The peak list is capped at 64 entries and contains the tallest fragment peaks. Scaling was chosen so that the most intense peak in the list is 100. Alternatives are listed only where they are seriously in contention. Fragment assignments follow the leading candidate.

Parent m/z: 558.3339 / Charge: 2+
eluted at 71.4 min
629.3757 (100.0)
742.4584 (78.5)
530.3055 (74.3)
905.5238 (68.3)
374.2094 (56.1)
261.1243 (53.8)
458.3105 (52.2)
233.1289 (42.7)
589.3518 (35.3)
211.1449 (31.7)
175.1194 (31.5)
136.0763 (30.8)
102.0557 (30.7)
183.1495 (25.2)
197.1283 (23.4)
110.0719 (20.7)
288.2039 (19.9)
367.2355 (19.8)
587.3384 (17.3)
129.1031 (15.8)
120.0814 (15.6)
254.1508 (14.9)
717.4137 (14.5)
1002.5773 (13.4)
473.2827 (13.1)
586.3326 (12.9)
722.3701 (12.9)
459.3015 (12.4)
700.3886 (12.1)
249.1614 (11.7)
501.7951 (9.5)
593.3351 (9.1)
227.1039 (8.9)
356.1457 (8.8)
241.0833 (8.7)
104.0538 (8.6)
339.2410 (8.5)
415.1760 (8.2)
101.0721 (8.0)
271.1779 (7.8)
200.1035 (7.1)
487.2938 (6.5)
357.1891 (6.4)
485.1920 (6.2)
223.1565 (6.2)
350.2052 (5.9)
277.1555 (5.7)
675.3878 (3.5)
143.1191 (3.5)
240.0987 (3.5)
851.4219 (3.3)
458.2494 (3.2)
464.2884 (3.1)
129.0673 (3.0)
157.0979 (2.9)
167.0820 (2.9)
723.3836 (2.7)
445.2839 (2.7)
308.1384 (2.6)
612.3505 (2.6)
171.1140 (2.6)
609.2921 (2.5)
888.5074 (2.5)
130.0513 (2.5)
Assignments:
- y6+, 629.3757
- b7+, 742.4584
- y5+, 530.3055
- y8+, 905.5238
- b3+, 374.2094
- internal PY, 261.1243
- internal PY-CO, 233.1289
- b2+, 211.1449
- y1+, 175.1194
- imm(Y), 136.0763
- a2+, 183.1495
- internal VG-CO, 129.1031
- y9+, 1002.5773
- y4+, 473.2827
- a4+, 459.3015
- internal YI-CO, 249.1614
- y9++, 501.7951
- imm(Q), 101.0721
- internal AQ, 200.1035
- b4+, 487.2938
- y3-NH3+, 357.1891
- internal YI, 277.1555
- internal VA-CO, 143.1191
- internal VG, 157.0979
- y6-NH3+, 612.3505
- internal VA, 171.1140
Candidates, best first: {"LPYIVGVAQR": 0.99}
Mods: none | Theoretical neutral mass: 1114.6499 Da | Matched intensity: 63% | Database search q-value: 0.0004 | Protein: Collagen alpha-3(VI) chain (COL6A3, P12111) | Position in protein: 416-425 | Protein's organism: Homo sapiens | Neutral mass: 1114.653 Da | Specificity: one end was not made by the enzyme | Residues whose order the peaks leave open: A8-Q9

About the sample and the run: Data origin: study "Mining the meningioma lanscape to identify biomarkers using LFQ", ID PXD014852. organism=Homo sapiens. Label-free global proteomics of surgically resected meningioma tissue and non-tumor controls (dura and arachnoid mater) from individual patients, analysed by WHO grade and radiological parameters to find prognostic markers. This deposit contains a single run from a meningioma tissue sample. Conditions of this sample: material: brain tumor tissue; clinical group: meningioma. For digestion, trypsin was used. Mass spectrometer Q Exactive, fragmentation HCD.